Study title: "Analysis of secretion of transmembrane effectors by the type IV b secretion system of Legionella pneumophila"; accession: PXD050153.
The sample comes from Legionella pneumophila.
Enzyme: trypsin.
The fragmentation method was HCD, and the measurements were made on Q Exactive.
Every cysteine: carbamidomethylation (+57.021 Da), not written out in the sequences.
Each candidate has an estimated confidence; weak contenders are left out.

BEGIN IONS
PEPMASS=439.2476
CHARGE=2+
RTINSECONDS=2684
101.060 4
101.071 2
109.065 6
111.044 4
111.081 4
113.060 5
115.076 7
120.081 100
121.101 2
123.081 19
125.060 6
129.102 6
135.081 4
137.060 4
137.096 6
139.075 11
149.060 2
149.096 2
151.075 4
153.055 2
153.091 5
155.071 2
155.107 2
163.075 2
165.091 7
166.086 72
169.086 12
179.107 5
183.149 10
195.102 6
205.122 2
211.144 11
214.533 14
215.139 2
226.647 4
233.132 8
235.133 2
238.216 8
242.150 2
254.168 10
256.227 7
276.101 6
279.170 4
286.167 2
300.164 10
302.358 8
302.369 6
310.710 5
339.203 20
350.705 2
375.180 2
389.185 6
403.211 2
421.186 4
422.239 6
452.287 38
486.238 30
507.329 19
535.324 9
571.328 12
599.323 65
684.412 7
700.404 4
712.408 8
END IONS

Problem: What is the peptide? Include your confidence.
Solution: IPIQM[+15.9949]IF (prob. 90%)

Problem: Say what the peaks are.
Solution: Imm-F (120.081), y1+ (166.086), b5+ (599.323), b4+ (452.287), PIQM[+15.9949] internal (486.238), PIQ internal (339.203), a5+ (571.328), b2+ (211.144), a2+ (183.149), b5-CH4SO+ (535.324), b6+ (712.408), a6+ (684.412), QM[+15.9949] internal (276.101), IQM[+15.9949] internal (389.185), y6-CH4SO+ (700.404), y2+ (279.170), Imm-Q (101.071), IQ internal (242.150)

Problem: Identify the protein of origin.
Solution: Glycosyltransferase family 2 protein (I8Y58_000573, A0AAN5R3T6), residues 105 to 111 (other genes whose proteins hold it: 3).

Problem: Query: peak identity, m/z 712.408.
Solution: The ion at m/z 712.408 is b6+, corresponding to the first 6 residues (IPIQMI), charge 1+.